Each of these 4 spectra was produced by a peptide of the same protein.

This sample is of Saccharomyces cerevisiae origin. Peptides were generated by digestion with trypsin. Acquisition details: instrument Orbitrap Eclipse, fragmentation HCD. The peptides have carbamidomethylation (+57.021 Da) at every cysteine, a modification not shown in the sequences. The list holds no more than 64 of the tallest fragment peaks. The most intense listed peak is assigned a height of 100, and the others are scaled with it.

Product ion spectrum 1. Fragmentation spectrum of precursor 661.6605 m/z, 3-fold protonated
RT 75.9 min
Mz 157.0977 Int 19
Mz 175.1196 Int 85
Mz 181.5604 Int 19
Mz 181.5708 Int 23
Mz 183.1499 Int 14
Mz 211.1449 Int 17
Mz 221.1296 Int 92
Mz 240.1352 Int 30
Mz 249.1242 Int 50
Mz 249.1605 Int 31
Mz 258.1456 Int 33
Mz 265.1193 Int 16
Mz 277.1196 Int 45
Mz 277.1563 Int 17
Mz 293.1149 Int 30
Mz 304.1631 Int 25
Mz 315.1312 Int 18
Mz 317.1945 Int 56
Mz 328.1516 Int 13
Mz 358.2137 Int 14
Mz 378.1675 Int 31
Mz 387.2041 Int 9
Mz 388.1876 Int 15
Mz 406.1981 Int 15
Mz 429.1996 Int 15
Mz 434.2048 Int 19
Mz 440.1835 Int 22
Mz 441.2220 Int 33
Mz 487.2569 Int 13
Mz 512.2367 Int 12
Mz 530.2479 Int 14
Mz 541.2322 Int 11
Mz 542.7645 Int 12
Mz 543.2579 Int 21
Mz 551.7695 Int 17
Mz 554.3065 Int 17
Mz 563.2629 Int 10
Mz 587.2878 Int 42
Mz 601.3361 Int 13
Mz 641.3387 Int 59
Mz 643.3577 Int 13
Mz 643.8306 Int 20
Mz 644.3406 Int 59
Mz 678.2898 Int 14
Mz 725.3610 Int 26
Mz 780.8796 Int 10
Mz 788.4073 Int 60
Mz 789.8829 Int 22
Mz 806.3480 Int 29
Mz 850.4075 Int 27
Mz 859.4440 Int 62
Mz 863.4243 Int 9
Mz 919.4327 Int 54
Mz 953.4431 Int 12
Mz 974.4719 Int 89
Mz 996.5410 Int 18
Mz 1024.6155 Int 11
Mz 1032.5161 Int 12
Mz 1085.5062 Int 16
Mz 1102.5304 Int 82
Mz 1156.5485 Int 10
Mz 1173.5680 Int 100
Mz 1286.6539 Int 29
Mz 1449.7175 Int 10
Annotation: 175.12 [y1 +R], 304.16 [y2 +E], 441.22 [y3 +H], 554.31 [y4 +L], 641.34 [y5 +S], 788.41 [y6 +F], 859.44 [y7 +A], 974.47 [y8 +D], 1102.53 [y9 +Q], 551.77 [y9 2+], 1173.57 [y10 +A], 587.29 [y10 2+], 1286.65 [y11 +L], 643.83 [y11 2+], 1449.72 [y12 +Y], 725.36 [y12 2+], 789.88 [y13 2+ +E], 863.42 [y14 2+ +F], 157.10 [b2 +GV], 258.15 [b3 +T], 1085.51 [y9-NH3], 542.76 [y9-H2O 2+], 543.26 [y9-NH3 2+], 1156.55 [y10-NH3], 780.88 [y13-H2O 2+], 240.14 [b3-H2O], 387.20 [b4-H2O], 221.13 [int. TF-CO], 249.12 [int. TF], 249.16 [int. YL-CO], 265.12 [int. EY-CO], 277.12 [int. FE], 277.16 [int. YL], 293.11 [int. EY], 315.13 [int. AQD], 378.17 [int. TFE], 388.19 [int. EYL-H2O], 406.20 [int. EYL], 440.18 [int. FEY], 541.23 [int. TFEY]
Peptide: GVTFEYLAQDAFSLHER
P(correct): 0.99
Lower-ranked matches: none in contention

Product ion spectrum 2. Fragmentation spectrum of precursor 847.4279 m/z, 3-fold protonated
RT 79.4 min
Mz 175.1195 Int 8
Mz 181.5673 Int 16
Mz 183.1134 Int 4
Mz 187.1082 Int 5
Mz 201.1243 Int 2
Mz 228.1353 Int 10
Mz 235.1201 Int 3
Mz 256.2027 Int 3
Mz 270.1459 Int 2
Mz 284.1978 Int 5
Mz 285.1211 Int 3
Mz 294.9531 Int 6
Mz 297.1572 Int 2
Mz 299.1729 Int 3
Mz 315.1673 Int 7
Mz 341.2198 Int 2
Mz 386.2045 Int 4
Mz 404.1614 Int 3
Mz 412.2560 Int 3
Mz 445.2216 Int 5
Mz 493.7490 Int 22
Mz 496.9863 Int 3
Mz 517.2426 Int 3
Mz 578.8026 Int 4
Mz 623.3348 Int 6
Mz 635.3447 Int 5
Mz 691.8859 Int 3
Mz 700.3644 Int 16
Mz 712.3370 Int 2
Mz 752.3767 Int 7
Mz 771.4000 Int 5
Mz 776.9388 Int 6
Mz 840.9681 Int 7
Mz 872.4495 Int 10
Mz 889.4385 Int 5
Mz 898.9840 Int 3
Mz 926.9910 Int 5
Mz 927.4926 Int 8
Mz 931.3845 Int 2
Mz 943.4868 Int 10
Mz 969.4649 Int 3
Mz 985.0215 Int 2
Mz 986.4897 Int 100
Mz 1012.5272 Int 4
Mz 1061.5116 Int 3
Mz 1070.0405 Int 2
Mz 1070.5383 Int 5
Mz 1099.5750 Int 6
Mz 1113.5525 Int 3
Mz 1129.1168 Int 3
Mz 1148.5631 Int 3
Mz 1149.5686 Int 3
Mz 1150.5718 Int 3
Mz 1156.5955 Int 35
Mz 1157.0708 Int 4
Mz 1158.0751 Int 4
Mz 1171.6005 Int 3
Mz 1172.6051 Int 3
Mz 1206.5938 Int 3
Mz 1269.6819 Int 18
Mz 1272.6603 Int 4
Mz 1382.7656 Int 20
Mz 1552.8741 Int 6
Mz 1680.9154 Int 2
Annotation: 175.12 [y1 +R], 623.33 [y4 +FMK[Acetyl]], 752.38 [y5 +E], 889.44 [y6 +H], 445.22 [y6 2+], 986.49 [y7 +P], 493.75 [y7 2+], 1099.58 [y8 +I], 1156.60 [y9 +G], 578.80 [y9 2+], 1269.68 [y10 +L], 635.34 [y10 2+], 1382.77 [y11 +L], 691.89 [y11 2+], 1552.87 [y13 +GI], 776.94 [y13 2+], 1680.92 [y15 +GA], 840.97 [y15 2+], 926.99 [y17 2+ +GD], 1012.53 [y19 2+ +GN], 1070.04 [y20 2+ +D], 1113.55 [y21 2+ +S], 1157.07 [y22 2+ +S], 228.14 [b3 +GAV], 315.17 [b4 +S], 969.46 [y7-NH3], 1148.56 [y22-NH3 2+], 297.16 [b4-H2O], 187.11 [int. VS], 235.12 [int. PH], 284.20 [int. GIL], 299.17 [int. GAGI], 927.49 [y17 2+ iso1], 1070.54 [y20 2+ iso1]
Peptide: GAVSSDGNGDGAGILLGIPHEFMK[Acetyl]R
P(correct): 0.99
Lower-ranked matches: none in contention

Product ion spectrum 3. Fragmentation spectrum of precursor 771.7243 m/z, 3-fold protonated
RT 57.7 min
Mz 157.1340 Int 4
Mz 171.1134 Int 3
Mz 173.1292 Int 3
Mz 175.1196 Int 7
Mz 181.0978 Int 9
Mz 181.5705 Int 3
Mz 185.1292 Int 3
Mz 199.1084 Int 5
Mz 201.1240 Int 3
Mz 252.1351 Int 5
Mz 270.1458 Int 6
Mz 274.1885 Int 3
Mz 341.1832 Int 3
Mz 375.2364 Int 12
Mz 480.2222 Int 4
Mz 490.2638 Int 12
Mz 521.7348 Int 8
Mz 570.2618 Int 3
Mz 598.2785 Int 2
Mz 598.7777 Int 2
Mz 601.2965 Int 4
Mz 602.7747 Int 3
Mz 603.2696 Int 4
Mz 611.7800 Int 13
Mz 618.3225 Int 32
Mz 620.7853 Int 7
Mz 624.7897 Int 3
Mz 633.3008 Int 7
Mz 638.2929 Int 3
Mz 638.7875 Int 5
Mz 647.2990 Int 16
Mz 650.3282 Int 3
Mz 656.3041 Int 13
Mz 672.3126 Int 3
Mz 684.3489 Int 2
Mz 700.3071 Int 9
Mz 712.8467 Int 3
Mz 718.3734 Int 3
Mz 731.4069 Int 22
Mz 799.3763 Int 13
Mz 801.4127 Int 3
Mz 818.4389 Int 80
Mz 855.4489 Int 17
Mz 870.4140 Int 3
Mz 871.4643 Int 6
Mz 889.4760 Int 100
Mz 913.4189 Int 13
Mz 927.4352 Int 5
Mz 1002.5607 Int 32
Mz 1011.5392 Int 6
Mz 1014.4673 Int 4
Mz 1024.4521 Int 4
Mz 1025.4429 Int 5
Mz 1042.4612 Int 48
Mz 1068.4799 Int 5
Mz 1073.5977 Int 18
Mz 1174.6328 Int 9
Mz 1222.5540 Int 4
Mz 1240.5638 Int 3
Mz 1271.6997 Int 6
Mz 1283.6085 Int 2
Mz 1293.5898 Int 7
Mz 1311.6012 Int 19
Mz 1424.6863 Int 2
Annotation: 175.12 [y1 +R], 274.19 [y2 +V], 375.24 [y3 +T], 490.26 [y4 +D], 618.32 [y5 +Q], 731.41 [y6 +L], 818.44 [y7 +S], 889.48 [y8 +A], 1002.56 [y9 +I], 1073.60 [y10 +A], 1271.70 [y12 +PT], 700.31 [b6], 799.38 [b7 +V], 913.42 [b8 +N], 1042.46 [b9 +E], 521.73 [b9 2+], 570.26 [b10 2+ +P], 1240.56 [b11 +T], 620.79 [b11 2+], 1311.60 [b12 +A], 656.30 [b12 2+], 1424.69 [b13 +I], 712.85 [b13 2+], 601.30 [y5-NH3], 801.41 [y7-NH3], 871.46 [y8-H2O], 1024.45 [b9-H2O], 1025.44 [b9-NH3], 1222.55 [b11-H2O], 611.78 [b11-H2O 2+], 1293.59 [b12-H2O], 647.30 [b12-H2O 2+], 672.31 [a6], 1014.47 [a9], 1283.61 [a12], 157.13 [int. AI-CO], 171.11 [int. PT-CO], 173.13 [int. SL-CO], 181.10 [int. PT-H2O], 185.13 [int. AI], 199.11 [int. PT], 201.12 [int. SL], 252.14 [int. PTA-H2O], 270.15 [int. PTA], 480.22 [int. HVNE]
Peptide: DGGYK[Acetyl]HVNEPTAIASLQDTVR
P(correct): 0.98
Lower-ranked matches: none in contention

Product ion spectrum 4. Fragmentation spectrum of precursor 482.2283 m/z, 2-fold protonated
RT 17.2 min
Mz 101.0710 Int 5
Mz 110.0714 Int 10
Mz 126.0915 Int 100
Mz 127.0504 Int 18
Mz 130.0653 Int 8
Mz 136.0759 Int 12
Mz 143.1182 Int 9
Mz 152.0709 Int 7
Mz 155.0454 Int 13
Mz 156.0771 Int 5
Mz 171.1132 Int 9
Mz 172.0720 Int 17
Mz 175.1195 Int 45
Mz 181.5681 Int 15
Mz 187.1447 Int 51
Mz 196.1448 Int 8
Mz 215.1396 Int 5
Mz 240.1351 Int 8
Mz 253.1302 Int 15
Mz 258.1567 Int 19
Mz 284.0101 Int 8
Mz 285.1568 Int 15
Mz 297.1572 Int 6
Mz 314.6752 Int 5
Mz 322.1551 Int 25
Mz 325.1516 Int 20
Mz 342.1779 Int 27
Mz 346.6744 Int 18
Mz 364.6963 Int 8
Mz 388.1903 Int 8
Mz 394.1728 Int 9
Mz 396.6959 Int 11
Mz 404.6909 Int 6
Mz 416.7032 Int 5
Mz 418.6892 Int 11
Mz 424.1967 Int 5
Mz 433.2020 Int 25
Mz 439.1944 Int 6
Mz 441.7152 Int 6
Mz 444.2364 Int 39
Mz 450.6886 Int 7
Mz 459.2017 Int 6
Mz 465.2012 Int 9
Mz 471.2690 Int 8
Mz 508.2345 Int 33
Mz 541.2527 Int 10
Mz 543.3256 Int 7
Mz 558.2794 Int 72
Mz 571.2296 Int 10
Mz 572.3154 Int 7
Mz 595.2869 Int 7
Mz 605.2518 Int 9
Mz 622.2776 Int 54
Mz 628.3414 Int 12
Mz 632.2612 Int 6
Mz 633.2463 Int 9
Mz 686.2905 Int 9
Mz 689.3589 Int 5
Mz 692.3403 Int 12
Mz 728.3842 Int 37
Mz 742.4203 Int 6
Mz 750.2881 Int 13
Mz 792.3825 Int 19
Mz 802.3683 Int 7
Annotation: 175.12 [y1 +R], 322.16 [y2 +M[Oxidation]], 508.23 [y3 +W], 622.28 [y4 +N], 792.38 [y5 +K[Acetyl]], 396.70 [y5 2+], 172.07 [b2 +GN], 342.18 [b3 +K[Acetyl]], 258.16 [y2-CH4SO], 444.24 [y3-CH4SO], 558.28 [y4-CH4SO], 605.25 [y4-NH3], 728.38 [y5-CH4SO], 364.70 [y5-CH4SO 2+], 155.05 [b2-NH3], 325.15 [b3-NH3], 439.19 [b4-NH3], 126.09 [Imm-K(ac)-NH3], 143.12 [Imm-K(ac)]
Peptide: GNK[Acetyl]NWM[Oxidation]R
P(correct): 0.99
Lower-ranked matches: none in contention

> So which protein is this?
Glutamate synthase [NADH] (GLT1, Q12680).